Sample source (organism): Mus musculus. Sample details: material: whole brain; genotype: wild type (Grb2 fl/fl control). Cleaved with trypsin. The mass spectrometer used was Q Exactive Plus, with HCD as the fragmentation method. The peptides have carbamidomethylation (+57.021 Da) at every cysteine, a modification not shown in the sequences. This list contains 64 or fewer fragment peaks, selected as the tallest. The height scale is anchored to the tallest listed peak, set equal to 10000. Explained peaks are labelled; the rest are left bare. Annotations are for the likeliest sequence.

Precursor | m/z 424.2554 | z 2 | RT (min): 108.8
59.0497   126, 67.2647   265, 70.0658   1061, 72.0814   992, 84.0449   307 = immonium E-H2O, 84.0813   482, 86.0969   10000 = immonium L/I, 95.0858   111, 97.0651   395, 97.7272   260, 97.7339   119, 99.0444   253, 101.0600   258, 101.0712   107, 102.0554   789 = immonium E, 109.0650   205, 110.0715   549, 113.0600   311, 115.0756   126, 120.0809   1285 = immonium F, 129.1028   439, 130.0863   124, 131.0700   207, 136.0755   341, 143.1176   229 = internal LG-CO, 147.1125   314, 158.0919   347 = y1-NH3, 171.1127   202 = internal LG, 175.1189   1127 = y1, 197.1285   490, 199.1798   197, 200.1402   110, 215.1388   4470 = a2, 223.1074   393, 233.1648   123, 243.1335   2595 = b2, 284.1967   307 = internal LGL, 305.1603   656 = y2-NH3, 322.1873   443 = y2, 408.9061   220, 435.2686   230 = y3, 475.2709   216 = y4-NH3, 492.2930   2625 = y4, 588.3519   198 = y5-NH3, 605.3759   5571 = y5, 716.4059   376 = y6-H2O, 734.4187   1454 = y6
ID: LELGLFR
Est. probability: 99%
Runners-up: none
Monoisotopic mass: 846.4963 Da
Mass error: -0.1 ppm
Explained intensity: 80%
Order not fixed by the main ion series: none